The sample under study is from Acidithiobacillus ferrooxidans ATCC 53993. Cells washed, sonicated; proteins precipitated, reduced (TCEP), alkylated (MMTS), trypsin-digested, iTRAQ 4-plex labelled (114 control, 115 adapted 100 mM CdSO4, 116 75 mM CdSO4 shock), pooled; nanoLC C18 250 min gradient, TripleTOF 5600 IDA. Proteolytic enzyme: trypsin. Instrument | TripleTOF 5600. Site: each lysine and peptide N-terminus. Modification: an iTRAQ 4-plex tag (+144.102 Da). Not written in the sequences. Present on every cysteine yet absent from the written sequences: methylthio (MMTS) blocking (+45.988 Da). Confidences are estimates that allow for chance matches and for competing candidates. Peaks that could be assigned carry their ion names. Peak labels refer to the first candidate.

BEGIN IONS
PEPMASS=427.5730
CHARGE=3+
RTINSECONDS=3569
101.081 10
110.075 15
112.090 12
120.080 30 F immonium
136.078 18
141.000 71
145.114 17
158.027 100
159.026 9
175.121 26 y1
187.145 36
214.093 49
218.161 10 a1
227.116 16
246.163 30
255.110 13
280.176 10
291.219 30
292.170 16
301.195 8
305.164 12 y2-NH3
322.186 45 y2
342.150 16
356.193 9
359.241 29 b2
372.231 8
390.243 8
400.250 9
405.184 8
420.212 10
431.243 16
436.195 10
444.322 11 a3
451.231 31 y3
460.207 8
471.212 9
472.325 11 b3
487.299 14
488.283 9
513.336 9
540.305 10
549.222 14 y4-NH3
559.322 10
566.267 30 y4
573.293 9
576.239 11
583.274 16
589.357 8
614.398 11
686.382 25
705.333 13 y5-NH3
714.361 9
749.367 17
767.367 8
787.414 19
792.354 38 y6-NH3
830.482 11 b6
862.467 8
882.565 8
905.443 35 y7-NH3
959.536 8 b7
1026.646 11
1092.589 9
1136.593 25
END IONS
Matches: {"TLLSRDEFR": "secure"}
Mods: only the fixed ones
Monoisotopic mass: 1279.7006 Da
Intensity explained: 30%
Bonds covered: 6 of 8
Protein: phospholipase C (DN052_14520, A0A2W1KLD3)
Location: 165-173
Species: Acidithiobacillus ferrooxidans
Neutral mass: 1279.697 Da
Residues the ladder does not order: T1-L2, S4-R5